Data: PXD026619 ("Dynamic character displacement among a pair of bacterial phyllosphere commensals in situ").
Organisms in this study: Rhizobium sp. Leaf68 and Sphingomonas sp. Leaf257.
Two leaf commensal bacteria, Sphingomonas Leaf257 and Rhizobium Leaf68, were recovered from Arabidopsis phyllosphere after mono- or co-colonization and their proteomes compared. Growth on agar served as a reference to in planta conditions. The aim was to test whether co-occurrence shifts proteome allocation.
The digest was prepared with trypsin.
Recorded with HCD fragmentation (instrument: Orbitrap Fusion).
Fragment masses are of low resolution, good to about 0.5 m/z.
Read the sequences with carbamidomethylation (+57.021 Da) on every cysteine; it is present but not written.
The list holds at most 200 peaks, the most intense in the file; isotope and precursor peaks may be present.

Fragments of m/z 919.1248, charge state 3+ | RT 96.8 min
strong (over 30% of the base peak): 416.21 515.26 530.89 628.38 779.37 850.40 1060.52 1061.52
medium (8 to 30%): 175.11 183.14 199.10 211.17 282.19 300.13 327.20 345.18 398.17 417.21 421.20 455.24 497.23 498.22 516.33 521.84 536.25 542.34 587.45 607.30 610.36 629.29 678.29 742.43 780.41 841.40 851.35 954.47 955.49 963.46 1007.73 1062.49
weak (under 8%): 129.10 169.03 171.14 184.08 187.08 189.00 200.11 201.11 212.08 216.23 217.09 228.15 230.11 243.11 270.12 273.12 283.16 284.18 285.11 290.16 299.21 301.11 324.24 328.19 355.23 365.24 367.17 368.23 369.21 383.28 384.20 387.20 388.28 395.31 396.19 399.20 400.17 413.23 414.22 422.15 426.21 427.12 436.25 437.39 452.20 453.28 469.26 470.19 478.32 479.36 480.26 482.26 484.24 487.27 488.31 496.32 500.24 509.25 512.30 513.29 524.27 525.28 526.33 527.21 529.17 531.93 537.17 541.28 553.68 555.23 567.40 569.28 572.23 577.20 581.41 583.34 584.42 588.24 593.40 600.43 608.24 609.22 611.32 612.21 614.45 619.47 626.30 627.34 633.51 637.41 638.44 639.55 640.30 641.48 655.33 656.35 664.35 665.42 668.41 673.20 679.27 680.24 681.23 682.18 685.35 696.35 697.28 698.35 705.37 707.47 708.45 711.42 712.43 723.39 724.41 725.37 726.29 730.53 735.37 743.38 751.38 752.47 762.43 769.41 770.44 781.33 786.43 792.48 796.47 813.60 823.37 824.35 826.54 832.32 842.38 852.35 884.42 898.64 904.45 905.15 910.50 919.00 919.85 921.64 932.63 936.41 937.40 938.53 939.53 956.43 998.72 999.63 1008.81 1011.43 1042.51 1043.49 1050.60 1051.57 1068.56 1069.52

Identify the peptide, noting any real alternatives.
DTQAVLNPATGQSLGELPLATAADMDR 99%

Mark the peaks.
175.11 = y1, 290.16 = y2, 421.20 = y3, 211.17 = y3^2, 536.25 = y4, 607.30 = y5, 678.29 = y6, 779.37 = y7, 850.40 = y8, 963.46 = y9, 1060.52 = y10, 530.89 = y10^2, 587.45 = y11^2, 1007.73 = y20^2, 217.09 = b2, 345.18 = b3, 416.21 = b4, 515.26 = b5, 628.38 = b6, 742.43 = b7, 910.50 = b9, 1068.56 = b11, 199.10 = b2-H2O, 327.20 = b3-H2O, 398.17 = b4-H2O, 497.23 = b5-H2O, 610.36 = b6-H2O, 417.21 = b4 13C, 422.15 = y3 13C, 516.33 = b5 13C, 537.17 = y4 13C, 608.24 = y5 13C, 629.29 = b6 13C, 679.27 = y6 13C, 743.38 = b7 13C, 851.35 = y8 13C, 1061.52 = y10 13C, 1069.52 = b11 13C